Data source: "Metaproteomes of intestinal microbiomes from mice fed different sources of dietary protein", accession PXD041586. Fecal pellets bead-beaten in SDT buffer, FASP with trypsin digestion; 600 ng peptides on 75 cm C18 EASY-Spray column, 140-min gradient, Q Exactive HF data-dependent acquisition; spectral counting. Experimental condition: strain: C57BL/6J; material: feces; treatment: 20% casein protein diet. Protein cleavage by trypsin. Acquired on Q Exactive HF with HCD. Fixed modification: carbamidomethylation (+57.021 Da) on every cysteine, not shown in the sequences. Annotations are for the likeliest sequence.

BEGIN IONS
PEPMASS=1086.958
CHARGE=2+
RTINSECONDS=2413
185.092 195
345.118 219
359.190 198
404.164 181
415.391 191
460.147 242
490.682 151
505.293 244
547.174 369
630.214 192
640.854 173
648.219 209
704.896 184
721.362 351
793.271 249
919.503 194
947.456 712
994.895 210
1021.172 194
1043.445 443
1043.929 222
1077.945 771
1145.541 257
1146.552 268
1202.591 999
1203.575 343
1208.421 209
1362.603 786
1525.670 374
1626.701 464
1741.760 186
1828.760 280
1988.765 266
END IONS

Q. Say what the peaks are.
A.
ion	m/z
y4	505.29
y6	721.36
y8	947.46
y10	1145.54
y11	1202.59
y12	1362.60
y13	1525.67
y14	1626.70
y15	1741.76
y16	1828.76
y17	1988.77
y17^2	994.90
y18^2	1043.45
b2	185.09
b3	345.12
b5	547.17
b6	648.22
y3-H2O	359.19
b6-H2O	630.21
b7-H2O	793.27
b11-H2O	1208.42
p-H2O^2	1077.95
internal-PCSD	460.15
y10 iso1	1146.55

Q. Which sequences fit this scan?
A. SPCSDTYCGPTPESEKETK, probability 0.99

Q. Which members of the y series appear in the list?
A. y4, y6, y8, y10, y11, y12, y13, y14, y15, y16, y17 and y18.

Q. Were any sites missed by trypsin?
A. 1 missed: after K16.

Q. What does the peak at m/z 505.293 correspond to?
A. Peak m/z 505.293 -> y4: the last 4 residues (KETK), charge 1+.

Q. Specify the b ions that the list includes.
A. b2, b3, b5 and b6.